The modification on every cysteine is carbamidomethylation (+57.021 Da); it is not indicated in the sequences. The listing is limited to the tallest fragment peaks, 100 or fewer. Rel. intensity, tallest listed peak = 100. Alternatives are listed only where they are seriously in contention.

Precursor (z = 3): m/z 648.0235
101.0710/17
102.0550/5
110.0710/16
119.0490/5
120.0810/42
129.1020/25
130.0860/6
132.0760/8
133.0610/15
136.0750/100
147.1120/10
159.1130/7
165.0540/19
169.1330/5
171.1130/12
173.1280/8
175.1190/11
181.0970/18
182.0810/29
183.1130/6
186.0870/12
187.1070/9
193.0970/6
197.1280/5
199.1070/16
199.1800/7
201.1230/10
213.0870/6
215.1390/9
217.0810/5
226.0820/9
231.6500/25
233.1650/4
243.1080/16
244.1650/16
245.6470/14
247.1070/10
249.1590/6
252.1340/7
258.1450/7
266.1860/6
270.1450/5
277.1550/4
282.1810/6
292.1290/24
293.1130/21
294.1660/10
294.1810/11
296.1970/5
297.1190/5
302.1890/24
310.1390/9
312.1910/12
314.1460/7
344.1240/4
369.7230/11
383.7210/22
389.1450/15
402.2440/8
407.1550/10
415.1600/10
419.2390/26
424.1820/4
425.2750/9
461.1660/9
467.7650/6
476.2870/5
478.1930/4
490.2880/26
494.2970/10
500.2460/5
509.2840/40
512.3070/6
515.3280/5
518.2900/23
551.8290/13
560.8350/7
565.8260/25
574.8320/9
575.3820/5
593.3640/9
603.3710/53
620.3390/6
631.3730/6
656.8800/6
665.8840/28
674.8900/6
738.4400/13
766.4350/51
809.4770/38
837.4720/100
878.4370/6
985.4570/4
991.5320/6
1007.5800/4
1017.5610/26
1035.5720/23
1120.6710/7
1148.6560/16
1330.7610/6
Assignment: RHPVLYAPTILSVANQY
ID confidence: almost certain
Modified residues: none
Calculated mass: 1941.0472 Da
Share of listed intensity explained: 71%
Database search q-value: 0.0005
Neutral mass: 1941.049 Da
Cleavage: one end was not made by the enzyme
Annotated peaks:
mz,ion
101.0710,immonium Q
110.0710,immonium H
136.0750,immonium Y
169.1330,int(PV-CO)
171.1130,int(VA)
173.1280,int(LS-CO)
181.0970,int(PT-H2O)
182.0810,y(1)
183.1130,int(LS-H2O)
186.0870,int(AN)
187.1070,b(3)-H2O²⁺
197.1280,int(PV)
199.1070,int(PT)
201.1230,int(LS)
215.1390,int(TI)
243.1080,int(NQ)
245.6470,b(4)²⁺
249.1590,int(LY-CO)
252.1340,int(APT-H2O)
258.1450,int(SVA)
270.1450,int(APT)
277.1550,int(LY)
292.1290,y(2)-H2O
293.1130,y(2)-NH3
294.1660,b(2)
294.1810,int(PTI-H2O)
302.1890,b(5)²⁺
310.1390,y(2)
312.1910,int(PTI)
314.1460,int(ANQ)
383.7210,b(6)²⁺
407.1550,y(3)-NH3
419.2390,b(7)²⁺
424.1820,y(3)
425.2750,int(PTIL)
467.7650,b(8)²⁺
478.1930,y(4)-NH3
490.2880,b(4)
509.2840,b(9)-H2O²⁺
512.3070,int(PTILS)
518.2900,b(9)²⁺
565.8260,b(10)-H2O²⁺
574.8320,b(10)²⁺
603.3710,b(5)
631.3730,b(11)²⁺
665.8840,b(12)-H2O²⁺
674.8900,b(12)²⁺
738.4400,a(6)
766.4350,b(6)
809.4770,a(7)
837.4720,b(7)
1007.5800,a(9)
1017.5610,b(9)-H2O
1035.5720,b(9)
1148.6560,b(10)
1330.7610,b(12)-H2O

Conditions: Enzyme: trypsin. Which instrument? Q Exactive HF-X.